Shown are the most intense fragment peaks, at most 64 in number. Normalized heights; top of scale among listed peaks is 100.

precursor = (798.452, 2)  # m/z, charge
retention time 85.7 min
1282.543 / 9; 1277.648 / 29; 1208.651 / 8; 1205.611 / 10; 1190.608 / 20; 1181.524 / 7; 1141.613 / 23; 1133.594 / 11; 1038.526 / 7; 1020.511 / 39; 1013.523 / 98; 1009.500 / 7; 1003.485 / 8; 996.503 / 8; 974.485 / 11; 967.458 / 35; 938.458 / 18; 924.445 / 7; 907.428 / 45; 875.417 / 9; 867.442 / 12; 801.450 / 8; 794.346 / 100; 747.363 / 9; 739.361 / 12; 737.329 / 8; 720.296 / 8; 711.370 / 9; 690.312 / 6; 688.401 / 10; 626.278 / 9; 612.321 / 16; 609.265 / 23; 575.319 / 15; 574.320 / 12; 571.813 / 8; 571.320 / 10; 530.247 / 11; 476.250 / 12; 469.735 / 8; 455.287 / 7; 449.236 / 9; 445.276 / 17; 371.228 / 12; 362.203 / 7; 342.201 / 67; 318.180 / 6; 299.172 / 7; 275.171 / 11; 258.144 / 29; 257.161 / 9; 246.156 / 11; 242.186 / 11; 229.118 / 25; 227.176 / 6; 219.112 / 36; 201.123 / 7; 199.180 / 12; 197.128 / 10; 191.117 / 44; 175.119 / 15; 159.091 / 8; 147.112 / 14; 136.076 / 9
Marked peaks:
147.112,y(1)
275.171,y(2)
445.276,y(4)
574.320,y(5)
801.450,y(7)
1013.523,y(9)
1141.613,y(10)
571.320,y(10)^2
229.118,b(2)
342.201,b(3)
455.287,b(4)
1208.651,b(11)
257.161,y(2)-H2O
258.144,y(2)-NH3
371.228,y(3)-NH3
996.503,y(9)-NH3
201.123,a(2)
299.172,int GIQ
626.278,int PDQVEG
Peptide: IDLLKPDQVEGIQK
Confidence: 0.99
Modified residues: none | Elemental formula: C71H122N18O23 | Calculated mass: 1594.8930 Da | Explained intensity: 35% | Protein match: Kinectin (KTN1, Q86UP2) | Protein positions: 252-265 | Species: Homo sapiens | Neutral mass: 1594.889 Da | Specificity: one end was not made by the enzyme | Stretches of unproven order: I1-D2, P6-D7, Q8-V9

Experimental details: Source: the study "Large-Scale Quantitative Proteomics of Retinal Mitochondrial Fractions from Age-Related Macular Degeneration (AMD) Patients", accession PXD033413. organism=Homo sapiens. Sample conditions: material: retinal pigment epithelium, organelle-enriched fraction; clinical group: early AMD (Minnesota Grading System stage 2). Digestion protease: trypsin. Instrument for these spectra: Orbitrap Fusion Lumos.